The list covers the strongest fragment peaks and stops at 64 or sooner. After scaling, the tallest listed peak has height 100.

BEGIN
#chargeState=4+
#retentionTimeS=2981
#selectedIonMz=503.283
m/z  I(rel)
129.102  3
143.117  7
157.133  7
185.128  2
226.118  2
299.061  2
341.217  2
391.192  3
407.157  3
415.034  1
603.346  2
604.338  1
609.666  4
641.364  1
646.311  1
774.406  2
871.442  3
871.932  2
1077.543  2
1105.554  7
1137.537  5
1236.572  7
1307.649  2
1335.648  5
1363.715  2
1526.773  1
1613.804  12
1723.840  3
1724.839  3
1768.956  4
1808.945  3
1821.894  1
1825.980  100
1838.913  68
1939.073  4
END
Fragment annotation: y5 at 646.311, y6 at 774.406, y15 at 1768.956, y16 at 1825.980, y17 at 1939.073, b2 at 185.128, y16-17 at 1808.945, a2 at 157.133
Best candidate: AIGGVLRAEQQIKDNLRE, probability 0.90
PTMs: none; Monoisotopic mass: 2009.1018 Da; Explained intensity: 45%; Backbone bonds with an ion: 5 of 17; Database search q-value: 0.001; From protein: Nuclear receptor coactivator 4 (NCOA4, A0A3Q1M777); Residues: 30-47; Organism: Bos taurus; Precursor neutral mass: 2009.103 Da; Order taken from the database: G4-I12, D14-E18

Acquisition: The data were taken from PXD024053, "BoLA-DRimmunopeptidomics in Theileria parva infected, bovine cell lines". The biological source of the sample is Bos taurus. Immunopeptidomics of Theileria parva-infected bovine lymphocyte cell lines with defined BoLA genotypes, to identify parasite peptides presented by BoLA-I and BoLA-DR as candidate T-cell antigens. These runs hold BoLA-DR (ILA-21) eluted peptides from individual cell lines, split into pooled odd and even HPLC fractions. Protease treatment was omitted before the peptides were measured.